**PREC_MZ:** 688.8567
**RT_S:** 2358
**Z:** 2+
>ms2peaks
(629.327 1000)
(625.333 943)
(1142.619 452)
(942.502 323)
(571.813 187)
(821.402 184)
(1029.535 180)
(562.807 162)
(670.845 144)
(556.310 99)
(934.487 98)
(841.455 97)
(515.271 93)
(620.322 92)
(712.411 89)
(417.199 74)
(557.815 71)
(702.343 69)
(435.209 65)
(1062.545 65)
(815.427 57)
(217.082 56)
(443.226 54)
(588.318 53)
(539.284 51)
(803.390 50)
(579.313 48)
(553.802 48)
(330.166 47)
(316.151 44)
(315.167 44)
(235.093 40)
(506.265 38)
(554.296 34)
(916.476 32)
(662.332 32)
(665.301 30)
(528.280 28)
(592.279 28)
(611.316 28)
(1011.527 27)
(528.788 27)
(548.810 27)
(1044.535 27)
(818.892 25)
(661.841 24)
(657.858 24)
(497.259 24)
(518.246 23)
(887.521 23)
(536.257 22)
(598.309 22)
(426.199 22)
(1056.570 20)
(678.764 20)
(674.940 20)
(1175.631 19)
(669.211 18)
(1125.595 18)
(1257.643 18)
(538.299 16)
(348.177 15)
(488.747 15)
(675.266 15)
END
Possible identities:
1. SNLQIRETSLDT: 99%
PTMs: none | Explained intensity: 69% | From protein: Glial fibrillary acidic protein (GFAP, P14136) | Species: Homo sapiens | Neutral mass: 1375.699 Da | Residues the ladder does not order: S1-N2
Peak annotations: 235.093: y2, 348.177: y3, 435.209: y4, 536.257: y5, 665.301: y6, 821.402: y7, 934.487: y8, 1062.545: y9, 1175.631: y10, 588.318: y10++, 315.167: b3, 443.226: b4, 556.310: b5, 712.411: b6, 841.455: b7, 942.502: b8, 1029.535: b9, 515.271: b9++, 1142.619: b10, 571.813: b10++, 1257.643: b11, 629.327: b11++, 217.082: y2-H2O, 330.166: y3-H2O, 417.199: y4-H2O, 518.246: y5-H2O, 803.390: y7-H2O, 916.476: y8-H2O, 1044.535: y9-H2O, 579.313: y10-H2O++, 426.199: b4-NH3, 538.299: b5-H2O, 539.284: b5-NH3, 1011.527: b9-H2O, 506.265: b9-H2O++, 1125.595: b10-NH3, 562.807: b10-H2O++, 620.322: b11-H2O++, 316.151: int. SLD

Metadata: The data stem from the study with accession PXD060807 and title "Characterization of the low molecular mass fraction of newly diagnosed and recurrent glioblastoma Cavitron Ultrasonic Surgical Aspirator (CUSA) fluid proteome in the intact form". Material from Homo sapiens was analysed. The sample: material: CUSA fluid from 5-ALA negative periphery; clinical group: newly diagnosed glioblastoma; extract: <10 kDa filtrate, intact peptides (FASP); pooling: pooled across patients. Sample preparation did not include digestion with a protease. Spectrometer: LTQ Orbitrap Elite.